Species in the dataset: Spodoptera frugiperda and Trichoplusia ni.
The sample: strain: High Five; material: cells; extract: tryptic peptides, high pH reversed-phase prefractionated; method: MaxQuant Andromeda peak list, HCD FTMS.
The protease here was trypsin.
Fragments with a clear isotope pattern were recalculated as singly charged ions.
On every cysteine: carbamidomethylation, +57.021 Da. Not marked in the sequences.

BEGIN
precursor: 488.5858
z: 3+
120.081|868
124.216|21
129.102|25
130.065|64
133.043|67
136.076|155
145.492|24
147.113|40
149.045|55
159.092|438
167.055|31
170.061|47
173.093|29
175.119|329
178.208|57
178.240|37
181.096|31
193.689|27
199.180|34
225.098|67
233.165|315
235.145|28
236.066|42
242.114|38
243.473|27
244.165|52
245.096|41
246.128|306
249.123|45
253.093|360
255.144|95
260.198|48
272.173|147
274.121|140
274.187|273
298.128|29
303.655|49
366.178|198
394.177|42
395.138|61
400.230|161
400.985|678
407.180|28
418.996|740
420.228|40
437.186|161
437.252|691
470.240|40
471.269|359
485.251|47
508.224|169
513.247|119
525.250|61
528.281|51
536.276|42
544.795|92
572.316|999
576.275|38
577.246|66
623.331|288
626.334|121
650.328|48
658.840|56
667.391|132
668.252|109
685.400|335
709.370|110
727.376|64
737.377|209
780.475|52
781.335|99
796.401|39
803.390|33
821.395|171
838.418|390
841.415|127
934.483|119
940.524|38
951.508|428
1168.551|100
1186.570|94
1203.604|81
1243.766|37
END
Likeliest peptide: FIDHLTNWYVR
Match confidence: secure, 99%
PTMs: none; Elemental formula: C70H98N18O17; Calculated mass: 1462.7357 Da; Precursor mass error: -0.1 ppm; Intensity explained: 51%; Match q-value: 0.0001; Species: Trichoplusia ni; Stretches of unproven order: none
Marked peaks: F immonium at 120.081 | Y immonium at 136.076 | W immonium at 159.092 | y1 at 175.119 | int DH-CO at 225.098 | a2 at 233.165 | int DH at 253.093 | y2 at 274.187 | y4-NH3^2 at 303.655 | int IDH at 366.178 | y3-NH3 at 420.228 | y3 at 437.252 | a4 at 485.251 | b4 at 513.247 | y8-NH3^2 at 536.276 | y8^2 at 544.795 | y4 at 623.331 | b5 at 626.334 | y10-NH3^2 at 650.328 | y10^2 at 658.840 | b6-H2O at 709.370 | b6 at 727.376 | y5 at 737.377 | y6-NH3 at 821.395 | y6 at 838.418 | b7 at 841.415 | y7-NH3 at 934.483 | y7 at 951.508 | y9-NH3 at 1186.570 | y9 at 1203.604